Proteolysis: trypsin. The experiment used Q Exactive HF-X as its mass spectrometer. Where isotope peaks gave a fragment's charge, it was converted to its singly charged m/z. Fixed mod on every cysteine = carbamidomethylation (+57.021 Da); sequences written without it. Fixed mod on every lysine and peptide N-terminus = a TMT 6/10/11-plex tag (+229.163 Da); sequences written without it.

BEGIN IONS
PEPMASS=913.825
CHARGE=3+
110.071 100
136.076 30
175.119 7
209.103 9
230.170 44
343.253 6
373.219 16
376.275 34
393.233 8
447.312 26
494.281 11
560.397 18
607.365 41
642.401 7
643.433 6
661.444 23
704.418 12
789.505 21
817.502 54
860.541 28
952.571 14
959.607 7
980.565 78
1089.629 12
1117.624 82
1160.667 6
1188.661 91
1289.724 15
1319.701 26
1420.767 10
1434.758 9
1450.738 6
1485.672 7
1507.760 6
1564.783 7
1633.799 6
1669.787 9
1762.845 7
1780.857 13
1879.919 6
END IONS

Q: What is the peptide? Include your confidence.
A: YTLPLYHAMMGGSEVAQTLAK (near certain)

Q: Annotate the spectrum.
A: 110.07 H immonium, 1188.66 b8, 1117.62 b7, 980.57 b6, 817.50 b5, 230.17 whole tag, 607.37 b3, 376.28 y1, 136.08 Y immonium, 860.54 y6, 1319.70 b9, 447.31 y2, 661.44 y4, 789.51 y5, 560.40 y3, 1289.72 y11, 952.57 a6, 1780.86 b14, 1089.63 a7, 704.42 b4, 494.28 b2, 1420.77 y12, 209.10 internal-HA, 393.23 b1, 1762.85 b14-H2O, 959.61 y7, 1564.78 b12, 643.43 y4-H2O, 1507.76 b11, 1160.67 a8, 1633.80 b13-H2O, 1879.92 b15, 1450.74 b10

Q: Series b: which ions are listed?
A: b1, b2, b3, b4, b5, b6, b7, b8, b9, b10, b11, b12, b14 and b15.

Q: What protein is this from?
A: Aminopeptidase B (RNPEP, Q9H4A4), residues 603 to 623.

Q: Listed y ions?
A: y1, y2, y3, y4, y5, y6, y7, y11 and y12.

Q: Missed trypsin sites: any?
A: No, none.